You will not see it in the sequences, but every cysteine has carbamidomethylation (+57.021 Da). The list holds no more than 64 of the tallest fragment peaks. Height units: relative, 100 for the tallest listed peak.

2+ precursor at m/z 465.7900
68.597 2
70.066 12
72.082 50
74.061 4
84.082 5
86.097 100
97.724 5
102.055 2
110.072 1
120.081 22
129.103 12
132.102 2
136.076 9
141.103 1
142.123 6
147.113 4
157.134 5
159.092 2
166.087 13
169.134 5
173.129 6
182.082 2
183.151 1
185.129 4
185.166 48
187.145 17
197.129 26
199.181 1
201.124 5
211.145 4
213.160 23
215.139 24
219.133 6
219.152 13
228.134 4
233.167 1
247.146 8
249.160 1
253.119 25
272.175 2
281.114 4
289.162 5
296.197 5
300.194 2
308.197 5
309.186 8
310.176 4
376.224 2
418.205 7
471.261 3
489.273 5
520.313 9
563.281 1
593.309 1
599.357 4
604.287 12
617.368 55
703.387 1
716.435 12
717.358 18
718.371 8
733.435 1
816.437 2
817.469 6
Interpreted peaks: y1 +K at 147.113, y2 +Y at 310.176, y4 +PL at 520.313, y5 +P at 617.368, y5(2+) at 309.186, y6 +V at 716.435, b2 +LT at 215.139, y1-H2O at 129.103, b2-H2O at 197.129, b3-H2O at 296.197, a2 at 187.145, TV-CO internal at 173.129, PL-CO internal at 183.151, TV internal at 201.124, PL internal at 211.145, PPL internal at 308.197, PPLY internal at 471.261, P immonium at 70.066, V immonium at 72.082, T immonium at 74.061, K-NH3 immonium at 84.082, L/I immonium at 86.097, Y immonium at 136.076
Sequence: LTVPPLYK, probability 98%
Modified residues: none
Calculated mass: 929.5586 Da
Precursor mass error: +7.3 ppm
Share of listed intensity explained: 57%
Bond coverage: 5 of 7
Protein's organism: Nematostella vectensis
Observed mass: 929.565 Da

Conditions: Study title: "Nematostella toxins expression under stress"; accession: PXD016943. Species of origin: Nematostella vectensis. Sample details: material: whole polyps (3 females pooled); strain: North Carolina population; treatment: control (20 °C, normal conditions). Proteins were proteolysed with trypsin. Instrument: Q Exactive (fragmentation by HCD).